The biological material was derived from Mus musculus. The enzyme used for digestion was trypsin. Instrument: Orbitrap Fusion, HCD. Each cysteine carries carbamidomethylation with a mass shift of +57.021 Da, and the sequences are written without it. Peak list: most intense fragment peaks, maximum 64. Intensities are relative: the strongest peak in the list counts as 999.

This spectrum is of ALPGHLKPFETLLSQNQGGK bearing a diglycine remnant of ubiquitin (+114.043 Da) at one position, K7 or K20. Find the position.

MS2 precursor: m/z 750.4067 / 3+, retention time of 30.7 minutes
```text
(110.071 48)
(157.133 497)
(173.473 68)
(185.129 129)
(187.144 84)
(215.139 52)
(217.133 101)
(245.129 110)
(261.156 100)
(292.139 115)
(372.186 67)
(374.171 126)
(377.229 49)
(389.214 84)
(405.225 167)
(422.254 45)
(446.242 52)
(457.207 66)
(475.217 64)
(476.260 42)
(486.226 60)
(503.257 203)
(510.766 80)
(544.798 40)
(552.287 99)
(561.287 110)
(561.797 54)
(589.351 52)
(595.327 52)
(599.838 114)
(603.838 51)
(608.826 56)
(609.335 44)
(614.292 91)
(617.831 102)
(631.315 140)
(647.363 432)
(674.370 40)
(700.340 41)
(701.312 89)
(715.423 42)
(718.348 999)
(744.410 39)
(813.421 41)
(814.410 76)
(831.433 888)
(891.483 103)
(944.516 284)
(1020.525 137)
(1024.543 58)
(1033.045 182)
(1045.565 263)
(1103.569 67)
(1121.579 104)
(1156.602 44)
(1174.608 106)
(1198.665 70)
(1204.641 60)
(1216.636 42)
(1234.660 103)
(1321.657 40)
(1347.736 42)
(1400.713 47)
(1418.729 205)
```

The position is K7, as in ALPGHLK[GG]PFETLLSQNQGGK. y7 at 718.348, y8 at 831.433 and y10 at 1045.565 can be matched with the modification on K7, but not with it on K20.

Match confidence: 99%
Ion assignments: 110.071: Imm-H; 157.133: a2; 185.129: b2; 187.144: internal-TL-CO; 215.139: internal-TL; 217.133: internal-PF-CO; 245.129: internal-PF; 261.156: y3; 292.139: internal-PGH; 372.186: y4-NH3; 374.171: internal-PFE; 389.214: y4; 405.225: internal-LPGH; 475.217: internal-PFET; 476.260: b5; 486.226: y5-NH3; 503.257: y5; 589.351: b6; 614.292: y6-NH3; 631.315: y6; 647.363: internal-PGHLK[GG]; 700.340: y7-H2O; 718.348: y7; 744.410: precursor-H2O^3; 813.421: y8-H2O; 814.410: y8-NH3; 831.433: y8; 944.516: y9; 1033.045: y18^2; 1045.565: y10; 1156.602: y11-H2O; 1174.608: y11; 1204.641: b10; 1400.713: y13-H2O; 1418.729: y13